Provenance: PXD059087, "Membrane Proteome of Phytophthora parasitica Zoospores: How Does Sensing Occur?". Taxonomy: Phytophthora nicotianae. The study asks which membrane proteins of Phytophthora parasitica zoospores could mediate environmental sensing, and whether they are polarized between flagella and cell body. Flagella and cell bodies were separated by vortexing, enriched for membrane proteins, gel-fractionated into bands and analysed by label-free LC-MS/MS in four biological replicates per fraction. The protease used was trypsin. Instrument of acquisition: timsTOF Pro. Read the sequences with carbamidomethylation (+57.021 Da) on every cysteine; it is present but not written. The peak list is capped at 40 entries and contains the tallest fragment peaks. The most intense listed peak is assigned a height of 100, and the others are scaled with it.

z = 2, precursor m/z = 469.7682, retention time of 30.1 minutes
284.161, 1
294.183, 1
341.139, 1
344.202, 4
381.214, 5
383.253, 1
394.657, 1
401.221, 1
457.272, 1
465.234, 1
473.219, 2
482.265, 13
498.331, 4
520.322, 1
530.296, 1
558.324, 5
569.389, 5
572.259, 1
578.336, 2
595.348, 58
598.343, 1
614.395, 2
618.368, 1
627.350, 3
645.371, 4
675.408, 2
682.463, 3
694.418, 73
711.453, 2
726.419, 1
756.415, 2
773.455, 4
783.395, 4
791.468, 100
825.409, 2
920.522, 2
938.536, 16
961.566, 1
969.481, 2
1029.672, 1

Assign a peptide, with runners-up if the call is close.
1) FPVLTSFK (0.90)

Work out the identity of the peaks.
y7 (791.468) | y6 (694.418) | y5 (595.348) | precursor (938.536) | y4 (482.265) | b5 (558.324) | y3 (381.214) | b6 (645.371) | y7-H2O (773.455) | b3 (344.202) | b6-H2O (627.350) | y2 (294.183) | y4-NH3 (465.234)

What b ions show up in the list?
b3, b5 and b6.

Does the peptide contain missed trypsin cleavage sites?
The peptide contains none.